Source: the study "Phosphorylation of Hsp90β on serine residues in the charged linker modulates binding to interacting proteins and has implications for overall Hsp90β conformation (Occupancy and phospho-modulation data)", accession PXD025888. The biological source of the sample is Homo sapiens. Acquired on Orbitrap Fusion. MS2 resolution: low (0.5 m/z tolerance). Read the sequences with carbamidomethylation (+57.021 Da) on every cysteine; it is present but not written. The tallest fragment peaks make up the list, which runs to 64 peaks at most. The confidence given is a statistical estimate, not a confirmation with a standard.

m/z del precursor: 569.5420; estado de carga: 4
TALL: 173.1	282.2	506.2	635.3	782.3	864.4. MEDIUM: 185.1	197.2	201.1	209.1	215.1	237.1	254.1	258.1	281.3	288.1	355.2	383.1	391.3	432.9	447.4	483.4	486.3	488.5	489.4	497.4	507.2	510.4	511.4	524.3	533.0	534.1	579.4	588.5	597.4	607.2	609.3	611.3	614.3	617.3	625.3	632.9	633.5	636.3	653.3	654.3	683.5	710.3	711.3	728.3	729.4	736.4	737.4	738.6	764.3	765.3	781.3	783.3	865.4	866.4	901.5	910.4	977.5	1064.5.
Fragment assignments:
mz,ion
215.1,a2+
237.1,y2-NH3+
254.1,y2+
355.2,y3+
432.9,y7++
486.3,y4+
489.4,y8++
506.2,b4-H2O+ or b8++
524.3,b4+
533.0,y9++ or b9-H2O++
614.3,y5+
625.3,a5+
632.9,y11++
635.3,b5-H2O+
653.3,b5+
654.3,b5+ M+1
683.5,y12++
728.3,y6+
764.3,b6-H2O+
782.3,b6+
783.3,b6+ M+1
864.4,y7+
865.4,y7+ M+1
910.4,b7+
977.5,y8+
1064.5,y9+ or y18-H2O++
Candidate sequences:
1. ELR[Label:13C(6)15N(4)]DEEQTAESIK[Label:13C(6)15N(2)]NQMTVK[Label:13C(6)15N(2)] (prob. 99%)
Modified residues: a heavy SILAC label on R3, a heavy SILAC label on K13 and a heavy SILAC label on K19
Monoisotopic mass: 2274.1372 Da
Mass error: +0.7 ppm
Backbone bonds with an ion: 12 of 18
Species: Homo sapiens
Measured neutral mass: 2274.139 Da
Residues whose order the peaks leave open: E1-D4, A9-S11, V18-K19